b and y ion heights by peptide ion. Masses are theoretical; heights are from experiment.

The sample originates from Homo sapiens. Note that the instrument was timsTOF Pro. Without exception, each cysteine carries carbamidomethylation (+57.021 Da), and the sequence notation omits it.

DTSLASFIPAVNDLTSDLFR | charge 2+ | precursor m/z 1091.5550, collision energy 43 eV
304.114 / 61% b3
488.235 / 100% b5
575.267 / 75% b6
722.336 / 84% b7
738.378 / 58% y6
835.420 / 73% b8
1080.532 / 62% y9
1347.690 / 61% y12

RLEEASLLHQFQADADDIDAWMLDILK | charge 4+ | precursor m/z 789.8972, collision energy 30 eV
373.281 / 64% y3
488.308 / 31% y4
589.320 / 62% b10^2+
601.392 / 33% y5
686.347 / 45% b6
726.883 / 95% b12^2+
732.432 / 41% y6
762.402 / 40% b13^2+
799.431 / 6% b7
819.915 / 59% b14^2+
855.434 / 21% b15^2+
918.512 / 22% y7
970.461 / 52% b17^2+
989.549 / 30% y8
1120.035 / 100% b20^2+
1332.687 / 24% y11

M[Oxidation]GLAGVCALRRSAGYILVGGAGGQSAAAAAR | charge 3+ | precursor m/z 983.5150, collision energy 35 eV
523.268 / 61% b10^2+
708.864 / 19% b14^2+
830.942 / 100% y19^2+
930.475 / 62% y11
952.508 / 89% y21^2+
953.013 / 72% b18^2+
1010.035 / 43% b20^2+
1122.620 / 45% y24^2+
1316.676 / 17% b28^2+

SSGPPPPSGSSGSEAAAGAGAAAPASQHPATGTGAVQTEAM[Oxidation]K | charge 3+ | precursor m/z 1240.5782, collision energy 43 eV
595.276 / 54% y5
851.389 / 78% b10
984.976 / 30% y20^2+
1020.494 / 100% y21^2+
1220.560 / 79% b29^2+
1282.555 / 23% b15
1499.200 / 46% b36^2+
1647.768 / 77% y37^2+

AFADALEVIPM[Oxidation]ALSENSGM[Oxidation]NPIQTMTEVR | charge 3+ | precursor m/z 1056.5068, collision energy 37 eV
274.187 / 50% y2
403.230 / 43% y3
405.177 / 41% b4
476.214 / 54% b5
504.278 / 38% y4
537.784 / 89% y9^2+
589.298 / 33% b6
594.806 / 35% y10^2+
635.318 / 68% y5
668.323 / 89% y11^2+
696.834 / 15% y12^2+
718.341 / 65% b7
736.366 / 19% y6
740.350 / 40% y13^2+
817.409 / 36% b8
861.893 / 67% y15^2+
864.424 / 46% y7
905.409 / 88% y16^2+
930.493 / 100% b9
961.951 / 64% y17^2+
977.508 / 33% y8
997.470 / 34% y18^2+
1027.546 / 57% b10
1074.561 / 47% y9
1119.514 / 98% y20^2+
1176.056 / 72% y21^2+
1188.604 / 11% y10
1445.734 / 25% b14

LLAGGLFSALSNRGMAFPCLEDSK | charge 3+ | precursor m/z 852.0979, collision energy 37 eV
355.234 / 33% b4
591.298 / 61% y5
744.903 / 55% b15^2+
853.956 / 100% b17^2+
1015.477 / 49% y18^2+
1100.530 / 62% y20^2+